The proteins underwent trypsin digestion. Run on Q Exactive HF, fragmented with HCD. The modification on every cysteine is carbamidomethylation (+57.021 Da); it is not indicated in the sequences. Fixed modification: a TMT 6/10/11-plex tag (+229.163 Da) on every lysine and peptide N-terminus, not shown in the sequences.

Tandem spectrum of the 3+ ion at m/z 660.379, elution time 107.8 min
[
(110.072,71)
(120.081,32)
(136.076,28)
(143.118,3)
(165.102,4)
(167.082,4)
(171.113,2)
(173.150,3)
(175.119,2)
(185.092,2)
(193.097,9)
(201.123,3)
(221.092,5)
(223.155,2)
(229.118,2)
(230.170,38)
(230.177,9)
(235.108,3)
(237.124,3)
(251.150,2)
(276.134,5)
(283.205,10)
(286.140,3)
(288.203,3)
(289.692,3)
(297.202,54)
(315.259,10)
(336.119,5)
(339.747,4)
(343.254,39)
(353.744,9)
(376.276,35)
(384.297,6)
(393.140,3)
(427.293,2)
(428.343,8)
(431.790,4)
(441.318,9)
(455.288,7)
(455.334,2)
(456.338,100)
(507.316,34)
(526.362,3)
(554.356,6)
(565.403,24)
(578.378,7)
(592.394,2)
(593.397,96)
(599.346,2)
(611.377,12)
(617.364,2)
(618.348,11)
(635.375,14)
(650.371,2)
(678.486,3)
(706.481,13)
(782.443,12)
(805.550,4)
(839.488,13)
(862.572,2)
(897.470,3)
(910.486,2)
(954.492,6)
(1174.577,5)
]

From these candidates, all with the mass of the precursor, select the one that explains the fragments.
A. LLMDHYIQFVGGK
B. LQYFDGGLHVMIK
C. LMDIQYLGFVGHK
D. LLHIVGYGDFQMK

The answer is D. Matched fragment ions of the b and y series: 3 for A, 2 for B, 2 for C and 17 for D.

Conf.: almost certain
Matched peaks: 110.07 -> immonium H, 120.08 -> immonium F, 136.08 -> immonium Y, 193.10 -> int. GY-CO, 221.09 -> int. GY, 223.16 -> int. LH-CO, 230.17 -> intact tag, 251.15 -> int. LH, 276.13 -> int. FQ, 297.20 -> b3^2, 315.26 -> a1, 336.12 -> int. YGD, 343.25 -> b1, 353.74 -> b4^2, 376.28 -> y1, 393.14 -> int. GYGD, 428.34 -> a2, 431.79 -> b6^2, 456.34 -> b2, 507.32 -> y2, 565.40 -> a3, 593.40 -> b3, 599.35 -> b9^2, 617.36 -> y3-H2O, 618.35 -> y3-NH3, 635.38 -> y3, 678.49 -> a4, 706.48 -> b4, 782.44 -> y4, 805.55 -> b5, 862.57 -> b6, 897.47 -> y5, 954.49 -> y6, 1174.58 -> y8